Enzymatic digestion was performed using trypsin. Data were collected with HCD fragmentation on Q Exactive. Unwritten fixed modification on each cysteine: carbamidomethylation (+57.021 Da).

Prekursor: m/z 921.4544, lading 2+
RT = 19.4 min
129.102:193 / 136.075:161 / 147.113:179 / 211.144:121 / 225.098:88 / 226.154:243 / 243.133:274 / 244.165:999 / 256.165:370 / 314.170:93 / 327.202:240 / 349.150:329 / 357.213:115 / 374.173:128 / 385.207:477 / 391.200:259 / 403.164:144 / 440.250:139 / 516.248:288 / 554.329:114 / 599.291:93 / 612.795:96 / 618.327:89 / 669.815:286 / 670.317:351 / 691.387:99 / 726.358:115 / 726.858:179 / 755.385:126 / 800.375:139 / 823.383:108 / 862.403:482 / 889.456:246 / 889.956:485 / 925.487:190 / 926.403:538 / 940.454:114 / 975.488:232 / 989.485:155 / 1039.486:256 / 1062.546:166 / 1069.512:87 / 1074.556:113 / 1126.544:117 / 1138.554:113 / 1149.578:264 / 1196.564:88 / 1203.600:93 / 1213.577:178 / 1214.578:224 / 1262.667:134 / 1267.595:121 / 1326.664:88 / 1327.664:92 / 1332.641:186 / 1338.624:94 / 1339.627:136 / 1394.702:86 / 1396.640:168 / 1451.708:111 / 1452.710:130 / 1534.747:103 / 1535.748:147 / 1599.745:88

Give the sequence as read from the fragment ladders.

The precursor ion (m/z 921.4544, charge 2+) has a neutral mass of 1840.894 Da.

y series, C-terminal end first, starting from the mass of water plus a proton (19.018):
y1 147.113: +128.095 = K
y2 244.165: +97.052 = P
y3 391.200: +147.035 = M(+15.99)
y5 618.327: +227.127 = a gap that could be A + R, or L/I + N, or Q + V
y6 755.385: +137.058 = H
y8 989.485: +234.100 = a gap that could be A + Y, or F + S, or H + P
y9 1126.544: +137.059 = H
y10 1213.577: +87.033 = S
y11 1326.664: +113.087 = L/I
Spacing between the final y ion and MH+: 515.24 = a gap of unknown composition

From a start of one proton (1.007), the b ions read from the N-terminal end:
b? 256.165: +255.158 = a gap that could be R + V
b? 385.207: +129.042 = E
b? 516.248: +131.041 = M
b? 940.454: +424.206 = a gap of unknown composition
b? 1338.624: +398.170 = a gap of unknown composition
b? 1451.708: +113.084 = L/I
Step from the last b ion to MH+ less water: 372.18 = a gap of unknown composition

From b 940.454, y 989.485 and the neutral mass: 87.03 = S
From b 940.454, y 755.385 and the neutral mass: 147.07 = F
From b 1338.624, y 618.327 and the neutral mass: 114.04 = N

These steps get as far as [255.158 Da]EMLSHSFHNLM[Oxidation]PK, leaving the gaps open. L = Leu or Ile.

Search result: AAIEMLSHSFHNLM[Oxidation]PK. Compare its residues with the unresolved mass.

AAI weighs 255.158, for the gap of 255.158.
The whole peptide comes to 1840.896 Da, against 1840.894 measured.

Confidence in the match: firm
Assigned peaks: 147.113 = y1 | 244.165 = y2 | 391.200 = y3 | 618.327 = y5 | 755.385 = y6 | 989.485 = y8 | 1126.544 = y9 | 1213.577 = y10 | 1326.664 = y11 | 256.165 = b3 | 385.207 = b4 | 516.248 = b5 | 940.454 = b9 | 612.795 = b11^2 | 1338.624 = b12 | 669.815 = b12^2 | 1451.708 = b13 | 726.358 = b13^2 | 129.102 = y1-H2O | 226.154 = y2-H2O | 327.202 = y3-CH4SO | 374.173 = y3-NH3 | 554.329 = y5-CH4SO | 691.387 = y6-CH4SO | 925.487 = y8-CH4SO | 1062.546 = y9-CH4SO | 1149.578 = y10-CH4SO | 1262.667 = y11-CH4SO | 1069.512 = b10-H2O | 1534.747 = b14-CH4SO | 357.213 = a4 | 889.456 = precursor-CH4SO^2 | 314.170 = internal AIE | 670.317 = b12^2 M+1 | 726.858 = b13^2 M+1 | 889.956 = precursor-CH4SO^2 M+1 | 1214.578 = y10 M+1 | 1327.664 = y11 M+1 | 1339.627 = b12 M+1 | 1452.710 = b13 M+1 | 1535.748 = b14-CH4SO M+1
Probably co-isolated: YGQVEEVLPAM[Oxidation]GYSER, 2+, precursor 922.43. Ions: 349.150 = b3 | 926.403 = y8 | 1039.486 = y9 | 1138.554 = y10 | 1267.595 = y11 | 1396.640 = y12